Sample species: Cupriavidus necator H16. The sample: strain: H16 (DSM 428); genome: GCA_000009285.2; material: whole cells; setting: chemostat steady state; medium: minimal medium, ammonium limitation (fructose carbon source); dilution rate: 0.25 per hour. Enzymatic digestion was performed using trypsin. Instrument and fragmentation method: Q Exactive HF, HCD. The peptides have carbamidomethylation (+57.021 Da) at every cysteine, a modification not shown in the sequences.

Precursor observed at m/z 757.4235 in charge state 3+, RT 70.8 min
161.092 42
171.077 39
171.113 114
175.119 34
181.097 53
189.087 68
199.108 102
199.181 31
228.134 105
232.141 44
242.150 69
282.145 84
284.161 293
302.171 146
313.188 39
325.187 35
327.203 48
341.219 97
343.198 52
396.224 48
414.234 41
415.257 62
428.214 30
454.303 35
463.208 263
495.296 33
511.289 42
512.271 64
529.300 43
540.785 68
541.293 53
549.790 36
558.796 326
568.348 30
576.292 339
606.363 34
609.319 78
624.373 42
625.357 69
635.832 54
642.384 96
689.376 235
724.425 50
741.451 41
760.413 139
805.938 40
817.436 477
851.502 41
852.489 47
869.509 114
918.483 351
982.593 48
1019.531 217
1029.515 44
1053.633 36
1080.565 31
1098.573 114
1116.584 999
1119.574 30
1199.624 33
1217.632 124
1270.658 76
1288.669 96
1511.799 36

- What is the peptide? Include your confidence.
  STLLNLVAGLATPTTGALICAGR (almost certain, 99%)

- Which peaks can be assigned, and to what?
  y11 = 1116.58, y8 = 817.44, y9 = 918.48, y5 = 576.29, y11²⁺ = 558.80, b3-H2O = 284.16, y4 = 463.21, y6 = 689.38, y10 = 1019.53, b3 = 302.17, y7 = 760.41, y12 = 1217.63, y11-H2O = 1098.57, int VA = 171.11, b9 = 869.51, int LN = 228.13, int TP = 199.11, int LLN = 341.22, y13 = 1288.67, b6 = 642.38, y12²⁺ = 609.32, y13-H2O = 1270.66, int AGL = 242.15, b6-NH3 = 625.36, b2 = 189.09, b5-NH3 = 512.27, b4 = 415.26, y13-H2O²⁺ = 635.83, int TP-H2O = 181.10, int GLAT = 343.20, b7-NH3 = 724.43, int NLV = 327.20, b10 = 982.59, b9-NH3 = 852.49, y2 = 232.14, b5 = 529.30, a2 = 161.09, b6-H2O = 624.37, b5-H2O = 511.29, b7 = 741.45, b9-H2O = 851.50, y17-H2O²⁺ = 805.94, int AGLA = 313.19, b2-H2O = 171.08, y11-H2O²⁺ = 549.79, b11 = 1053.63, y16-H2O = 1511.80, int LLNL = 454.30, y1 = 175.12, y12-H2O = 1199.62, int PTTGA = 428.21

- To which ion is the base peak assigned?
  Assignment for m/z 1116.584: y11, i.e. the last 11 residues (PTTGALICAGR), charge 1+.

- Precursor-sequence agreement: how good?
  The expected m/z is 757.4227, making the error +1.0 ppm.